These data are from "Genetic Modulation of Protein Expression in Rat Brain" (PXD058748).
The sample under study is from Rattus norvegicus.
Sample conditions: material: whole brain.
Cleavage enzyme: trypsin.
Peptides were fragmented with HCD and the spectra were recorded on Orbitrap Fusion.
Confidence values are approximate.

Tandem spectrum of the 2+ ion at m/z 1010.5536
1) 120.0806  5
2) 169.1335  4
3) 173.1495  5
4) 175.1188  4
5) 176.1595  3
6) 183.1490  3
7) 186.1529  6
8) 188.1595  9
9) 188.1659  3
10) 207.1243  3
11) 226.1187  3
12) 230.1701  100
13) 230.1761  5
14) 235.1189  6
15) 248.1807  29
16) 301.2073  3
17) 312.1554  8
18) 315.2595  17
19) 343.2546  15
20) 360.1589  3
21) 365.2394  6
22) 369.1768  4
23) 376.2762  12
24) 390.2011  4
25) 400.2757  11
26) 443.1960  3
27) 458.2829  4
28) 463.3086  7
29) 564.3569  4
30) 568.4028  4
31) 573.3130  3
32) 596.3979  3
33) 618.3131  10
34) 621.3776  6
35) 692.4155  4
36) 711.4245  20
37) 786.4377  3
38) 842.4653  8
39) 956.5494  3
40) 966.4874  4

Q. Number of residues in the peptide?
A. 15 residues in total.

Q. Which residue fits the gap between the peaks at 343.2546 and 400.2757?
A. The step is 57.0211; glycine (G) has residue mass 57.0215 and matches it.

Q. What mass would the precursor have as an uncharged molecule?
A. Using (m/z − 1.00728) × 2, the mass is 2019.093 Da.

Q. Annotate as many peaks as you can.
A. 376.2762 y1+; 463.3086 y2+; 564.3569 y3+; 621.3776 y4+; 692.4155 y5+; 966.4874 y7+; 343.2546 b1+; 400.2757 b2+; 596.3979 b4+; 711.4245 b5+; 842.4653 b6+; 315.2595 a1+; 568.4028 a4+; 312.1554 int(PVD); 360.1589 int(DML); 369.1768 int(GPVD); 443.1960 int(PVDM); 230.1701 cleaved tag

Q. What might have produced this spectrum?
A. (tmt)-LGPVDMLVNC(cam)AGTSK(tmt)
Probability: 99%

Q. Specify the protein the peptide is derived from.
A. 3-dehydrosphinganine reductase (Kdsr, A0A8I6AMK1), residues 112 to 126.

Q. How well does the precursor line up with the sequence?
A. The calculated value is m/z 1010.5522, and the resulting error is +1.4 ppm.

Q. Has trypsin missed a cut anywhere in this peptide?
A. Missed cleavages: none.

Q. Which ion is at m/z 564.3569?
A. m/z: 564.3569 | Ion: y3+ | Description: the last 3 residues (TSK), charge 1+